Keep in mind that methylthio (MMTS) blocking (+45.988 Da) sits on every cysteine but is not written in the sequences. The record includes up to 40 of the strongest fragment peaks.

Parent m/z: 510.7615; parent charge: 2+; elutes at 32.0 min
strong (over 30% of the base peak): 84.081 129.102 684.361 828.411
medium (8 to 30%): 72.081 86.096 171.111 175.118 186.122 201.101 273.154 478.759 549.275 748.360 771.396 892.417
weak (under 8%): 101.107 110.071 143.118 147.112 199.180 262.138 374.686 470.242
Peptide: KGSPLTM(+15.99)DR
How sure: 99%
Calculated mass: 1019.5070 Da
Explained intensity: 68%
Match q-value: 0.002
Protein: Actin-related protein 2/3 complex subunit 2 (ARC35, P53731)
Position in protein: 24-32
Neutral mass: 1019.508 Da
Peak identities:
Imm-K-NH3 84.081
y8-CH4SO 828.411
y6-CH4SO 684.361
y1 175.118
Imm-L/I 86.096
y6 748.360
y8 892.417
precursor-CH4SO++ 478.759
b2 186.122
b3 273.154
y7-CH4SO 771.396
y6++ 374.686
a1 101.107

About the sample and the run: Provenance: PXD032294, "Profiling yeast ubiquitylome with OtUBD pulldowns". Sampled organism(s): Saccharomyces cerevisiae. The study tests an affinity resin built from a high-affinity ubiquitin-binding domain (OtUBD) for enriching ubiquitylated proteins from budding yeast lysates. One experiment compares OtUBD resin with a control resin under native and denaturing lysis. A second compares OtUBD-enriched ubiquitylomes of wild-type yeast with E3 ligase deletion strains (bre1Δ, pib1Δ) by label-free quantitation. Yeast grown in YPD to mid-log phase and lysed by cryogrinding with NEM. Lysate was native or urea-denatured, then pulled down with OtUBD or control resin and eluted with glycine pH 2.5. Proteins were MMTS-alkylated, trypsin-digested and analysed by LC-MS/MS on a Q Exactive. The sample: material: whole cell lysate, affinity pulldown eluate; medium: YPD; time: mid-exponential phase. The protease here was trypsin. Acquired on Q Exactive.